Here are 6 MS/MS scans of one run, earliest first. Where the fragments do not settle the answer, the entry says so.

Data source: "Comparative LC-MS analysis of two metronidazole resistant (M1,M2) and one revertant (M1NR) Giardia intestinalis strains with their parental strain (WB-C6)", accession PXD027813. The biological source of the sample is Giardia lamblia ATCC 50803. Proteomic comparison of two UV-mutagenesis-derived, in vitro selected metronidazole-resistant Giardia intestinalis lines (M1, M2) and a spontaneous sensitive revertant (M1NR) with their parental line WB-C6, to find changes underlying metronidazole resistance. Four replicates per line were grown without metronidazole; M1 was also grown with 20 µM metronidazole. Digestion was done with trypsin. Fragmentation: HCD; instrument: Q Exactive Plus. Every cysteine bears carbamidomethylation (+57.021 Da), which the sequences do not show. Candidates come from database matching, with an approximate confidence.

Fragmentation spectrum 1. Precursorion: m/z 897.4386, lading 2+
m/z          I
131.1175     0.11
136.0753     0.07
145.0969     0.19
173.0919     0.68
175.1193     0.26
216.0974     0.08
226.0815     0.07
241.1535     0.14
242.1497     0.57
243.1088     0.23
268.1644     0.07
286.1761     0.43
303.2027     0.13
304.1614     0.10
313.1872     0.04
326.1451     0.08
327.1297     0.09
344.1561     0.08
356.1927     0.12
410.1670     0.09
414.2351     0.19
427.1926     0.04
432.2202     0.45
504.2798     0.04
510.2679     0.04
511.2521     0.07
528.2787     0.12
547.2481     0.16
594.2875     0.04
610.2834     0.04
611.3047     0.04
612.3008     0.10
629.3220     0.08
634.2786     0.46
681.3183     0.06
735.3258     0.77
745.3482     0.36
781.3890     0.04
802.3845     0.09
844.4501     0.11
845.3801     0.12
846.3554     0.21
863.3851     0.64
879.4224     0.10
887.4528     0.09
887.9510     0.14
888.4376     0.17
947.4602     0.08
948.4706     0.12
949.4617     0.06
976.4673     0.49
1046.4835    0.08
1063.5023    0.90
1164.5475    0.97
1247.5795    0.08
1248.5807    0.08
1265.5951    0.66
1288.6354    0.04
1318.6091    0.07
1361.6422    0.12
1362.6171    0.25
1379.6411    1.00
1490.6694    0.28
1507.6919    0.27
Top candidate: TAIQNTTSLQTSDQER isolated at M+1 0.99
Peak annotations:
145.10 → a2+
173.09 → b2+
175.12 → y1+
216.10 → internal NT
242.15 → internal IQ
243.11 → internal QN
268.16 → b3-H2O+
286.18 → b3+
304.16 → y2+
313.19 → internal AIQ
326.15 → internal QNT-H2O
344.16 → internal QNT
356.19 → internal IQN
414.24 → b4+
432.22 → y3+
510.27 → b5-H2O+
511.25 → b5-NH3+
528.28 → b5+
547.25 → y4+
612.30 → b6-NH3+
629.32 → b6+
634.28 → y5+
681.32 → y12-H2O++
735.33 → y6+
745.35 → y13-H2O++
802.38 → y14-NH3++
845.38 → y7-H2O+
846.36 → y7-NH3+
863.39 → y7+
976.47 → y8+
1046.48 → y9-NH3+
1063.50 → y9+
1164.55 → y10+
1247.58 → y11-H2O+
1248.58 → y11-NH3+
1265.60 → y11+
1361.64 → b13+
1362.62 → y12-NH3+
1379.64 → y12+
1490.67 → y13-NH3+
1507.69 → y13+

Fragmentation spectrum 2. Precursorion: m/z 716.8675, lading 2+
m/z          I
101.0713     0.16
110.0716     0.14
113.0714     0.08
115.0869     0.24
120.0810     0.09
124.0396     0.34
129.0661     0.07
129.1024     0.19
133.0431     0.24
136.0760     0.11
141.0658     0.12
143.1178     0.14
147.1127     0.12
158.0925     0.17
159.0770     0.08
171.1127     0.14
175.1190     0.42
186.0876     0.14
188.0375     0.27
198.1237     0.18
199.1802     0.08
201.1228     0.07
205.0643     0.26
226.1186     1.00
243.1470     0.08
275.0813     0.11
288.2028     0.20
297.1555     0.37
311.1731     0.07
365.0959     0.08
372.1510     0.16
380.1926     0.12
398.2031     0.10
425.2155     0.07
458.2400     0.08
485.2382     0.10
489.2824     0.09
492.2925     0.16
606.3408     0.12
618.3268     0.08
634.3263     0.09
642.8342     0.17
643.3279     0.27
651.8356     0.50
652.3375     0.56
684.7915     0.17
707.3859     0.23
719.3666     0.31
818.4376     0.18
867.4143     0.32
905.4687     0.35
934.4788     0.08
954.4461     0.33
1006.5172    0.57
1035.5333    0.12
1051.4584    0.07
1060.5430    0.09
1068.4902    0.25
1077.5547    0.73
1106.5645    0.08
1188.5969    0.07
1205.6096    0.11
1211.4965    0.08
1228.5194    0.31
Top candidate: GAPQATSVTENSLR isolated at M+2 0.99
Peak annotations:
101.07 → a2+
129.07 → b2+
158.09 → y1-NH3+
175.12 → y1+
198.12 → a3+
201.12 → internal VT
226.12 → b3+
288.20 → y2+
297.16 → internal APQ
398.20 → internal PQAT
425.22 → b5+
485.24 → internal PQATS
489.28 → y4+
618.33 → y5+
642.83 → y12-H2O++
643.33 → y12-NH3++
651.84 → y12++
652.34 → y12++ isotope
719.37 → y6+
818.44 → y7+
905.47 → y8+
1006.52 → y9+
1077.55 → y10+
1188.60 → y11-NH3+
1205.61 → y11+

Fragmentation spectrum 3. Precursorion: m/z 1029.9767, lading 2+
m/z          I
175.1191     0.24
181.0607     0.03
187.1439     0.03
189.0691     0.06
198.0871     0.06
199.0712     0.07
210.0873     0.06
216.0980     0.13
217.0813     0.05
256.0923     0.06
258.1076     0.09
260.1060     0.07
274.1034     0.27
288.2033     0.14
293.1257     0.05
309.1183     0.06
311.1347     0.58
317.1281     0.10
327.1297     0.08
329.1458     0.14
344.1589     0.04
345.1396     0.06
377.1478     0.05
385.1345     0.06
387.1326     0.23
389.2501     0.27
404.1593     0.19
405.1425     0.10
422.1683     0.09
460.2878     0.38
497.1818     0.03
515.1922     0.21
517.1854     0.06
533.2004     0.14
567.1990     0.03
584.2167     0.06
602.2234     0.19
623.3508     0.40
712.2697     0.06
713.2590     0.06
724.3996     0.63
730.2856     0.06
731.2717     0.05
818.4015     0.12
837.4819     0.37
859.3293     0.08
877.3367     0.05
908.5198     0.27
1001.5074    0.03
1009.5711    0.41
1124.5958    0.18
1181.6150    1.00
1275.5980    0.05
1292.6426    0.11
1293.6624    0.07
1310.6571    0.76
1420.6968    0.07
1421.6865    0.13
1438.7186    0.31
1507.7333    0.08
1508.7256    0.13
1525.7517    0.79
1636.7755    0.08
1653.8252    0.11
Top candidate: ESGMQSQEGDTALTYATIR isolated at M+1 0.99
Peak annotations:
175.12 → y1+
189.07 → internal GM
198.09 → internal QS-H2O
199.07 → b2-H2O+
216.10 → internal QS
217.08 → b2+
256.09 → b3-H2O+
258.11 → internal QE
260.11 → internal MQ
274.10 → b3+
288.20 → y2+
317.13 → internal GMQ
327.13 → internal SQE-H2O
344.16 → internal QSQ
345.14 → internal SQE
377.15 → a4+
387.13 → b4-H2O+
389.25 → y3+
404.16 → internal SGMQ
405.14 → b4+
460.29 → y4+
515.19 → b5-H2O+
533.20 → b5+
602.22 → b6-H2O+
623.35 → y5+
724.40 → y6+
730.29 → b7-H2O+
731.27 → b7-NH3+
818.40 → y15-H2O++
837.48 → y7+
859.33 → b8-H2O+
877.34 → b8+
908.52 → y8+
1009.57 → y9+
1124.60 → y10+
1181.62 → y11+
1292.64 → y12-H2O+
1310.66 → y12+
1420.70 → y13-H2O+
1421.69 → y13-NH3+
1438.72 → y13+
1507.73 → y14-H2O+
1508.73 → y14-NH3+
1525.75 → y14+
1636.78 → y15-NH3+

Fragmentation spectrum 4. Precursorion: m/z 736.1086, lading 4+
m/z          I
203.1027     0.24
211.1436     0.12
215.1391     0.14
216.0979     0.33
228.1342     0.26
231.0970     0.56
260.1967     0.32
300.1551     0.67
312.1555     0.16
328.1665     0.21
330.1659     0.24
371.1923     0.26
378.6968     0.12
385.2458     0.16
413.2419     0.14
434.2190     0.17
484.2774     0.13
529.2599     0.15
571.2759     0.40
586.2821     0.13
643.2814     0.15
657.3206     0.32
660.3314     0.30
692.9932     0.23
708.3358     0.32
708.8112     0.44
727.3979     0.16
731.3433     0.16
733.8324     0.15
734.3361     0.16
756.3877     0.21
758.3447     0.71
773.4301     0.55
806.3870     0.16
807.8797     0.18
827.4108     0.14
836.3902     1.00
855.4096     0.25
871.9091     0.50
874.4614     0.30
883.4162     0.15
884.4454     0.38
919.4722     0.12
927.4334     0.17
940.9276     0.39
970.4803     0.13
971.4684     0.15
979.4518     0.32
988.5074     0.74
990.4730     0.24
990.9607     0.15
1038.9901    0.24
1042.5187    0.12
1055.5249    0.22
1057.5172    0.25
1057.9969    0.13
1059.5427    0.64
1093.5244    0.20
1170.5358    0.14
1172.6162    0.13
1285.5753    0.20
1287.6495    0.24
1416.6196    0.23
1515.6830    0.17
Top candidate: TEVAQQVAGVSQAGVVMDDLSFHHCVR isolated at M+1 0.99
Peak annotations:
203.10 → a2+
216.10 → internal SQ
228.13 → internal QV
231.10 → b2+
300.16 → internal EVA
312.16 → b3-H2O+
330.17 → b3+
434.22 → y3+
529.26 → b5+
571.28 → y4+
657.32 → b6+
708.34 → y5+
708.81 → y11++
756.39 → b7+
758.34 → y12++
807.88 → y13++
836.39 → y14++
855.41 → y6+
871.91 → y15++
884.45 → b9+
927.43 → y16-NH3++
979.45 → y17++
1055.52 → y8+
1170.54 → y9+
1285.58 → y10+
1416.62 → y11+
1515.68 → y12+

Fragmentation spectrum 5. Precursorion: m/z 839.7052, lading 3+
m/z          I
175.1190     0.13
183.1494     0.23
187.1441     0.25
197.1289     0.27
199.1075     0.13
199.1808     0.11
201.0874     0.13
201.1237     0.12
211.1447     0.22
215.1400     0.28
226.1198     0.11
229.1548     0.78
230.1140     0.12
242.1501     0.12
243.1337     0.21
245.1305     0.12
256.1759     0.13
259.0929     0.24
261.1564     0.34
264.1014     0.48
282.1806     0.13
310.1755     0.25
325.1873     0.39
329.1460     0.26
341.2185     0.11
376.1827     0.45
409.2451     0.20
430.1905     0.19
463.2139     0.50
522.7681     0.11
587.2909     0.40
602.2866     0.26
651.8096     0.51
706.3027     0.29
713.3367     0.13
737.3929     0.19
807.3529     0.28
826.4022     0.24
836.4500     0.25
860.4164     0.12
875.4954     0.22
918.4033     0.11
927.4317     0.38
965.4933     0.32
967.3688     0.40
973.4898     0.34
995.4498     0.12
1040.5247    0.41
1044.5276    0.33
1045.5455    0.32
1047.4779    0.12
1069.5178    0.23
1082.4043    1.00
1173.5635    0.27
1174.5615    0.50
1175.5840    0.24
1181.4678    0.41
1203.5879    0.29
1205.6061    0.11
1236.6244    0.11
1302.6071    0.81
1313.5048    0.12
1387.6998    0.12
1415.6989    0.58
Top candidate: AGAELDGVVDLYMVDCTNESN[Deamidated]GGK isolated at M+2 0.60
Peak annotations:
261.16 → y3+
329.15 → b4+
376.18 → y4+
463.21 → y5+
706.30 → y7+
713.34 → b8+
807.35 → y8+
927.43 → b10+
967.37 → y9+
1040.52 → b11+
1082.40 → y10+
1181.47 → y11+
1203.59 → b12+
1415.70 → b14-H2O+

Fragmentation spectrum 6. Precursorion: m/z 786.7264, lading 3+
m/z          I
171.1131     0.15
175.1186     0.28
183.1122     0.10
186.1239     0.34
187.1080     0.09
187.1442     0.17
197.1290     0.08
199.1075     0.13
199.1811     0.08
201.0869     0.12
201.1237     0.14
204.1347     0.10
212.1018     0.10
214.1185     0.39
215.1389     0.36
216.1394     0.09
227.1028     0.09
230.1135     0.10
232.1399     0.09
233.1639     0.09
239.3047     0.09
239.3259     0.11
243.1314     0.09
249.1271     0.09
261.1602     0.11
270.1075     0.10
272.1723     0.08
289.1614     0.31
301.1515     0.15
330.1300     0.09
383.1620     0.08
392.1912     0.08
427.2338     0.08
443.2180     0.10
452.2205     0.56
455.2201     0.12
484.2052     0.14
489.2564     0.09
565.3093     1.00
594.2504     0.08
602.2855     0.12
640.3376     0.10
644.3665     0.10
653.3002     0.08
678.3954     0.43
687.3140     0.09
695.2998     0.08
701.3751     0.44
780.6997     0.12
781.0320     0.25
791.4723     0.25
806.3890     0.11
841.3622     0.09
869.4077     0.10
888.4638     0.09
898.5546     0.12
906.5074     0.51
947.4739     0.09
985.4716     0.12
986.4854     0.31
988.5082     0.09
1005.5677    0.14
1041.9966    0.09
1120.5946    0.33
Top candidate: NVSPELDNPDGVDVDLILYGGR isolated at M+1 0.99
Peak annotations:
175.12 → y1+
186.12 → a2+
187.11 → internal VS
199.11 → internal PE-CO
212.10 → internal NP
214.12 → b2+
215.14 → internal EL-CO
227.10 → internal PE
232.14 → y2+
243.13 → internal EL
270.11 → internal PDG
289.16 → y3+
301.15 → b3+
330.13 → internal DVD
452.22 → y4+
484.21 → internal PDGVD
565.31 → y5+
640.34 → b6+
678.40 → y6+
791.47 → y7+
869.41 → b8+
906.51 → y8+
1005.57 → y9+
1120.59 → y10+